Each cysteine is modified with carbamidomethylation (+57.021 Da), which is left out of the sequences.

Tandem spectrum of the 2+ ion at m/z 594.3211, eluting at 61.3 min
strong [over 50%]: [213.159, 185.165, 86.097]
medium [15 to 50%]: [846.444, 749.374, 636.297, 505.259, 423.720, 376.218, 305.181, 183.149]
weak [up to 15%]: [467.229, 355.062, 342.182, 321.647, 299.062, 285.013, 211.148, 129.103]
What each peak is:
305.181 → y3+
376.218 → y4+
505.259 → y5+
636.297 → y6+
749.374 → y7+
846.444 → y8+
423.720 → y8++
213.159 → b2+
129.103 → y1-H2O+
185.165 → a2+
342.182 → int PIM
86.097 → imm(L/I)
Putative IDs:
* VLEPIMEATGK: confident, 99%
Mods: none
Calculated monoisotopic mass: 1186.6268 Da
Matched intensity: 81%
Neutral mass: 1186.628 Da

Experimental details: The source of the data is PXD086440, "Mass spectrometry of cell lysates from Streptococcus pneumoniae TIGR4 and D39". Organisms in this study: Streptococcus pneumoniae TIGR4 and Streptococcus pneumoniae D39. Cell lysates of Streptococcus pneumoniae strains TIGR4, a TIGR4 prp deletion mutant and D39 were fractionated by size-exclusion chromatography to identify an unknown protease. Protein bands from SDS-PAGE of the collected fractions were excised and identified by LC-MS/MS. The sample: strain: TIGR4; genotype: wild type; material: cell lysate; extract: size-exclusion fractions 4-5, >10 kDa, SDS-PAGE band. The digestion used trypsin. The spectra were recorded on Q Exactive HF.